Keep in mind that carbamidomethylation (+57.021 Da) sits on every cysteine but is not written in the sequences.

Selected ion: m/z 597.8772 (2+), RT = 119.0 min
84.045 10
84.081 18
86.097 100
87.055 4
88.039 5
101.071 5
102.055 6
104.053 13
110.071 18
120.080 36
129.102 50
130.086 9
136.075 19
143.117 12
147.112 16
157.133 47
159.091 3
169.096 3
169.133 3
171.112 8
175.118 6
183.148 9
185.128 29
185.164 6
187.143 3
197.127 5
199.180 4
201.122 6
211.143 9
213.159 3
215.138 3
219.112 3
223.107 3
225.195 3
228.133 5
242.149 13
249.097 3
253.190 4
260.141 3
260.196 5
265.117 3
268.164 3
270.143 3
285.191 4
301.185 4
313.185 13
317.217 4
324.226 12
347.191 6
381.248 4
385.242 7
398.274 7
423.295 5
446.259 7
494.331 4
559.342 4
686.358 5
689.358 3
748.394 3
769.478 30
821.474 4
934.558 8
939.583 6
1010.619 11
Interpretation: ALAGLPLLVAEK
How sure: 99%
Chemical formula: C56H99N13O15
Theoretical neutral mass: 1193.7384 Da
Precursor mass error: +1.2 ppm
Intensity explained: 69%
Bond coverage: 8 of 11
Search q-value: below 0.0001
Organism: Sparus aurata
Residues the ladder does not order: A1-L2, P6-L7, A10-E11
Marked peaks: 86.10 = immonium L/I, 129.10 = y1-H2O, 157.13 = a2, 769.48 = y7, 185.13 = b2, 84.08 = immonium K-NH3, 147.11 = y1, 313.19 = b4, 242.15 = internal-LAG, 143.12 = internal-GL-CO, 324.23 = internal-LPL, 1010.62 = y10, 84.05 = immonium E-H2O, 211.14 = internal-LP, 130.09 = y1-NH3, 183.15 = internal-LP-CO, 171.11 = internal-GL, 446.26 = y4, 385.24 = y7(2+), 102.06 = immonium E, 347.19 = y3, 185.16 = internal-LV-CO, 939.58 = y9, 423.30 = internal-PLLV, 559.34 = y5, 381.25 = internal-GLPL, 494.33 = internal-PLLVA, 285.19 = a4, 268.16 = internal-GLP, 213.16 = internal-LV

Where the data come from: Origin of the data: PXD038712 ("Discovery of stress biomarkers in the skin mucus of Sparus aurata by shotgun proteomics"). Sample species: Sparus aurata. Sample details: material: skin mucus; treatment: hypoxia. Proteolysis was carried out with trypsin. The instrument in this experiment was Q Exactive.